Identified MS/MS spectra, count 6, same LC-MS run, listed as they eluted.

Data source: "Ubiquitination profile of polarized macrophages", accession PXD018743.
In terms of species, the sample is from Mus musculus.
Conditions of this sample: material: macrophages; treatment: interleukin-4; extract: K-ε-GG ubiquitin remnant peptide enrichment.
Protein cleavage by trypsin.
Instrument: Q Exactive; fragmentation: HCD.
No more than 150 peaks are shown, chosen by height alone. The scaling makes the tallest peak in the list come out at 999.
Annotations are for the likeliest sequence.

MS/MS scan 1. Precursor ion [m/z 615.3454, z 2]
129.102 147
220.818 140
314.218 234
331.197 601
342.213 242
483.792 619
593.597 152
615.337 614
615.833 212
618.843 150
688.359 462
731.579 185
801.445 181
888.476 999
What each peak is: 331.197 [y3] | 688.359 [y6] | 801.445 [y7] | 888.476 [y8] | 342.213 [b2] | 129.102 [y1-H2O] | 314.218 [a2]
Peptide call: K[+114.0429]VSITQQPSK - 0.90
Error: -1.1 ppm
Measured neutral mass: 1228.676 Da
Residues the ladder does not order: K1-V2, T5-Q7, P8-K10

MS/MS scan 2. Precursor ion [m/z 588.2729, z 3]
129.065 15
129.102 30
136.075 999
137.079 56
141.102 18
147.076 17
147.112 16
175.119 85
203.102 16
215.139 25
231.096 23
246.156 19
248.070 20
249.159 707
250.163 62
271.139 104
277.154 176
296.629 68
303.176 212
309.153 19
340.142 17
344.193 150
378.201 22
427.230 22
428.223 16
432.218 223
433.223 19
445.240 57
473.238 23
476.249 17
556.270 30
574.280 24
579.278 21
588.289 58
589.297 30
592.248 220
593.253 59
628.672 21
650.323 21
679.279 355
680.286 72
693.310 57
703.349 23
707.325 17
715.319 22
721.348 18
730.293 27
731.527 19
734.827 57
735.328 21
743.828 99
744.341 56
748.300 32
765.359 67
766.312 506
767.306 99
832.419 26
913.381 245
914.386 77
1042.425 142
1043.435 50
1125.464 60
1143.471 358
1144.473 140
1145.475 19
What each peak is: 175.119 [y1] | 246.156 [y2] | 303.176 [y3] | 432.218 [y4] | 592.248 [y5] | 296.629 [y5 2+] | 679.279 [y6] | 340.142 [y6 2+] | 766.312 [y7] | 913.381 [y8] | 1042.425 [y9] | 1143.471 [y10] | 693.310 [y11 2+] | 743.828 [y12 2+] | 277.154 [b2] | 378.201 [b3] | 748.300 [y7-H2O] | 1125.464 [y10-H2O] | 734.827 [y12-H2O 2+] | 832.419 [b6-H2O] | 249.159 [a2] | 129.065 [internal GA] | 203.102 [internal TE-CO] | 215.139 [internal LT] | 231.096 [internal TE] | 248.070 [internal SC[+57.0215]] | 344.193 [internal TK[+114.0429]] | 427.230 [internal TK[+114.0429]T-H2O] | 445.240 [internal TK[+114.0429]T] | 574.280 [internal TK[+114.0429]TE] | 136.075 [imm(Y)] | 137.079 [imm(Y) isotope] | 250.163 [a2 isotope] | 433.223 [y4 isotope] | 593.253 [y5 isotope] | 680.286 [y6 isotope] | 735.328 [y12-H2O 2+ isotope] | 914.386 [y8 isotope] | 1043.435 [y9 isotope] | 1144.473 [y10 isotope] | 1145.475 [y10 2nd isotope]
Peptide call: YLTK[+114.0429]TEFSSC[+57.0215]EGAR - 0.99
Error: -1.3 ppm
Measured neutral mass: 1761.797 Da
Residues the ladder does not order: Y1-L2

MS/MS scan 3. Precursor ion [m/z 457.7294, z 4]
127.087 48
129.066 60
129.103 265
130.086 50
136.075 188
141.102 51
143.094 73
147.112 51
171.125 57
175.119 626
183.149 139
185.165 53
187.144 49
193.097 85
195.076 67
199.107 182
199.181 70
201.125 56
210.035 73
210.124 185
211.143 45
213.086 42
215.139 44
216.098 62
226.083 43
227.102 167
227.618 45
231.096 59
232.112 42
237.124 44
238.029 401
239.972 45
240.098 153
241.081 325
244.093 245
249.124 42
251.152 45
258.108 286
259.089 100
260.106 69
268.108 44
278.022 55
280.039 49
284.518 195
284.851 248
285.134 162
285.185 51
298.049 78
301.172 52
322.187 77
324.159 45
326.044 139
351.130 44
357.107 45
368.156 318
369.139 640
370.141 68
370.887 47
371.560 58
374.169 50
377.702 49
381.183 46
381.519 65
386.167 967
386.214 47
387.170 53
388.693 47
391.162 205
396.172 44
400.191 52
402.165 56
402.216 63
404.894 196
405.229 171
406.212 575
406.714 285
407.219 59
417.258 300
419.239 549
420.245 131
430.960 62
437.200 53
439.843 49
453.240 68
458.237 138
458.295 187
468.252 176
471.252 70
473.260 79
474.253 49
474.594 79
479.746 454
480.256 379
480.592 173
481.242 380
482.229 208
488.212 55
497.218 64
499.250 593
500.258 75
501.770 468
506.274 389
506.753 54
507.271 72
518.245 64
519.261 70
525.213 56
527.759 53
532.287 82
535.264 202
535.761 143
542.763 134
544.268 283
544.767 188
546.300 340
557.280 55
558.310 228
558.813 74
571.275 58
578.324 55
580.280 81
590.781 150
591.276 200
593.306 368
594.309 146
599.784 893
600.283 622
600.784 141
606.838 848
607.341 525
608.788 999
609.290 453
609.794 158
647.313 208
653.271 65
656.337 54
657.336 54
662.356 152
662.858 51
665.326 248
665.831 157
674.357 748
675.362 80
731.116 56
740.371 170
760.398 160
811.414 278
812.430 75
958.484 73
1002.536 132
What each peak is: 175.119 [y1] | 417.258 [y2] | 546.300 [y3] | 674.357 [y4] | 811.414 [y5] | 406.212 [y5 2+] | 958.484 [y6] | 479.746 [y6 2+] | 544.268 [y7 2+] | 608.788 [y8 2+] | 665.326 [y9 2+] | 258.108 [b2] | 386.167 [b3] | 499.250 [b4] | 535.264 [y7-H2O 2+] | 599.784 [y8-H2O 2+] | 240.098 [b2-H2O] | 241.081 [b2-NH3] | 368.156 [b3-H2O] | 369.139 [b3-NH3] | 481.242 [b4-H2O] | 482.229 [b4-NH3] | 471.252 [a4] | 285.134 [internal FH] | 370.141 [b3-NH3 isotope] | 387.170 [b3 isotope] | 406.714 [y5 2+ isotope] | 407.219 [y5 2+ 2nd isotope] | 500.258 [b4 isotope] | 535.761 [y7-H2O 2+ isotope] | 544.767 [y7 2+ isotope] | 600.283 [y8-H2O 2+ isotope] | 600.784 [y8-H2O 2+ 2nd isotope] | 609.290 [y8 2+ isotope] | 609.794 [y8 2+ 2nd isotope] | 665.831 [y9 2+ isotope] | 675.362 [y4 isotope]
Peptide call: QEQLLEEFHQEK[+114.0429]R - 0.99
Error: -1.4 ppm
Measured neutral mass: 1826.888 Da
Residues the ladder does not order: Q1-E2

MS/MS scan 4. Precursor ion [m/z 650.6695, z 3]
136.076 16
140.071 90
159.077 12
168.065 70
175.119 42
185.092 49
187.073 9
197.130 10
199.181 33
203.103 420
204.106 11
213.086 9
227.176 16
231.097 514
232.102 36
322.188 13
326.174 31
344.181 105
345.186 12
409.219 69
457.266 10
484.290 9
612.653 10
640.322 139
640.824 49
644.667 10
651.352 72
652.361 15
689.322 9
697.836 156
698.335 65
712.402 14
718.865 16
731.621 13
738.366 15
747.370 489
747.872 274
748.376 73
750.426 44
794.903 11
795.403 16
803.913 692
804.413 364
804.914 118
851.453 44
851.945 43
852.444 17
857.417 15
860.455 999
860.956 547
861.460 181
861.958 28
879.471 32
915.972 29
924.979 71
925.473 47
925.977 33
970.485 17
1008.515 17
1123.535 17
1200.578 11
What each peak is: 175.119 [y1] | 322.188 [y2] | 409.219 [y3] | 750.426 [y5] | 879.471 [y6] | 1008.515 [y7] | 1123.535 [y8] | 640.322 [y9 2+] | 697.836 [y10 2+] | 747.370 [y11 2+] | 803.913 [y12 2+] | 860.455 [y13 2+] | 924.979 [y14 2+] | 231.097 [b2] | 344.181 [b3] | 457.266 [b4] | 1200.578 [b10] | 689.322 [y10-NH3 2+] | 738.366 [y11-H2O 2+] | 794.903 [y12-H2O 2+] | 795.403 [y12-NH3 2+] | 851.453 [y13-H2O 2+] | 915.972 [y14-H2O 2+] | 213.086 [b2-H2O] | 326.174 [b3-H2O] | 203.103 [a2] | 644.667 [precursor-H2O 3+] | 199.181 [internal LL-CO] | 227.176 [internal LL] | 484.290 [internal LVDR] | 204.106 [a2 isotope] | 232.102 [b2 isotope] | 345.186 [b3 isotope] | 640.824 [y9 2+ isotope] | 698.335 [y10 2+ isotope] | 747.872 [y11 2+ isotope] | 748.376 [y11 2+ 2nd isotope] | 804.413 [y12 2+ isotope] | 804.914 [y12 2+ 2nd isotope] | 860.956 [y13 2+ isotope] | 861.460 [y13 2+ 2nd isotope] | 861.958 [y13 2+ 3rd isotope] | 925.473 [y14 2+ isotope] | 925.977 [y14 2+ 2nd isotope]
Peptide call: TELLVDRDEEVK[+114.0429]SFR - 0.99
Error: +0.6 ppm
Measured neutral mass: 1948.987 Da
Residues the ladder does not order: V11-K12

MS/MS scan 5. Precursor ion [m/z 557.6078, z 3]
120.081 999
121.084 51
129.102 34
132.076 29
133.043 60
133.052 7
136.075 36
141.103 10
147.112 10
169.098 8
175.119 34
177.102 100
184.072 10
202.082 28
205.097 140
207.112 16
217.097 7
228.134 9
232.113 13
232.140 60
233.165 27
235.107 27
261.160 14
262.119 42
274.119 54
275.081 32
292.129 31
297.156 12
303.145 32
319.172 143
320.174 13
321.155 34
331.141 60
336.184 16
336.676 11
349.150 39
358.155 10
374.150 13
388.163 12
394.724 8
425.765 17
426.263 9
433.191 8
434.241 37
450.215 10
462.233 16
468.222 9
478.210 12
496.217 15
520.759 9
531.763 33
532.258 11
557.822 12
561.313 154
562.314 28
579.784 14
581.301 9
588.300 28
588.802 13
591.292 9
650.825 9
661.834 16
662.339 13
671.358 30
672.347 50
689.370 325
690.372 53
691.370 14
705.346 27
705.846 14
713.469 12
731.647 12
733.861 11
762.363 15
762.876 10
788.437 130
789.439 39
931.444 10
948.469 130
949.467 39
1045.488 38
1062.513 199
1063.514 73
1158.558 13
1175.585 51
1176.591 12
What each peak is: 175.119 [y1] | 232.140 [y2] | 319.172 [y3] | 561.313 [y4] | 689.370 [y5] | 788.437 [y6] | 394.724 [y6 2+] | 948.469 [y7] | 1062.513 [y8] | 531.763 [y8 2+] | 1175.585 [y9] | 588.300 [y9 2+] | 661.834 [y10 2+] | 705.346 [y11 2+] | 733.861 [y12 2+] | 205.097 [b2] | 262.119 [b3] | 349.150 [b4] | 496.217 [b5] | 671.358 [y5-H2O] | 672.347 [y5-NH3] | 336.184 [y5-H2O 2+] | 336.676 [y5-NH3 2+] | 931.444 [y7-NH3] | 1045.488 [y8-NH3] | 1158.558 [y9-NH3] | 579.784 [y9-NH3 2+] | 331.141 [b4-H2O] | 478.210 [b5-H2O] | 591.292 [b6-H2O] | 177.102 [a2] | 321.155 [a4] | 468.222 [a5] | 184.072 [internal GGS-H2O] | 202.082 [internal GGS] | 207.112 [internal SF-CO] | 217.097 [internal SF-H2O] | 228.134 [internal LN] | 233.165 [internal FL-CO] | 235.107 [internal SF] | 261.160 [internal FL] | 274.119 [internal GSF-H2O] | 275.081 [internal NC[+57.0215]] | 292.129 [internal GSF] | 374.150 [internal NC[+57.0215]V] | 388.163 [internal LNC[+57.0215]] | 462.233 [internal SFLN] | 120.081 [imm(F)] | 133.043 [imm(C(cam))] | 121.084 [imm(F) isotope] | 320.174 [y3 isotope] | 562.314 [y4 isotope] | 588.802 [y9 2+ isotope] | 662.339 [y10 2+ isotope] | 690.372 [y5 isotope] | 691.370 [y5 2nd isotope] | 705.846 [y11 2+ isotope] | 789.439 [y6 isotope] | 949.467 [y7 isotope] | 1063.514 [y8 isotope] | 1176.591 [y9 isotope]
Peptide call: FGGSFLNC[+57.0215]VQK[+114.0429]SGR - 0.99
Error: +1.3 ppm
Measured neutral mass: 1669.802 Da
Residues the ladder does not order: F1-G2

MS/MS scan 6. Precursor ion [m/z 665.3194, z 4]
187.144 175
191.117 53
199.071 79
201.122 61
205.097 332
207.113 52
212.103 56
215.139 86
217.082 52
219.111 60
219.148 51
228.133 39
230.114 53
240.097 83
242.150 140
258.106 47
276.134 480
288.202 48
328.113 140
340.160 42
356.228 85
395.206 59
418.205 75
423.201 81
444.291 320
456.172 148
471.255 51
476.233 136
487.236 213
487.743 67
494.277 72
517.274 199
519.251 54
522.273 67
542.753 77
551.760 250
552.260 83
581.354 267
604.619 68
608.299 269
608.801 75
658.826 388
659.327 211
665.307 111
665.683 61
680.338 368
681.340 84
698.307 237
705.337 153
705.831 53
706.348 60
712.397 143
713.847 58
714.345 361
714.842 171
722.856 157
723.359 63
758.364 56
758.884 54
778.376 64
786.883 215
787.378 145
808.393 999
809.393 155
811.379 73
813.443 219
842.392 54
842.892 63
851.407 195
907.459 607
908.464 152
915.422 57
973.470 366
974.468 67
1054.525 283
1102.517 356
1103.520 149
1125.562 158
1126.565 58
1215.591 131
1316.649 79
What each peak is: 288.202 [y2] | 444.291 [y4] | 581.354 [y5] | 712.397 [y6] | 813.443 [y7] | 973.470 [y8] | 487.236 [y8 2+] | 1102.517 [y9] | 551.760 [y9 2+] | 1215.591 [y10] | 608.299 [y10 2+] | 1316.649 [y11] | 658.826 [y11 2+] | 722.856 [y12 2+] | 758.364 [y13 2+] | 786.883 [y14 2+] | 851.407 [y15 2+] | 915.422 [y16 2+] | 217.082 [b2] | 542.753 [y9-H2O 2+] | 713.847 [y12-H2O 2+] | 714.345 [y12-NH3 2+] | 778.376 [y14-NH3 2+] | 842.392 [y15-H2O 2+] | 842.892 [y15-NH3 2+] | 199.071 [b2-H2O] | 328.113 [b3-H2O] | 456.172 [b4-H2O] | 698.307 [b5-H2O] | 811.379 [b6-H2O] | 187.144 [internal TL-CO] | 212.103 [internal QT-H2O] | 215.139 [internal TL] | 230.114 [internal QT] | 240.097 [internal EQ-H2O] | 242.150 [internal LQ] | 258.106 [internal EQ] | 356.228 [internal K[+114.0429]L] | 552.260 [y9 2+ isotope] | 608.801 [y10 2+ isotope] | 659.327 [y11 2+ isotope] | 714.842 [y12-NH3 2+ isotope] | 723.359 [y12 2+ isotope] | 787.378 [y14 2+ isotope] | 974.468 [y8 isotope] | 1103.520 [y9 isotope]
Peptide call: ESEQK[+114.0429]LQEGAQTLEC[+57.0215]TMHGVLR - 0.99
Error: -2.0 ppm
Measured neutral mass: 2657.248 Da
Residues the ladder does not order: E1-S2, E3-L6, G19-V20, L21-R22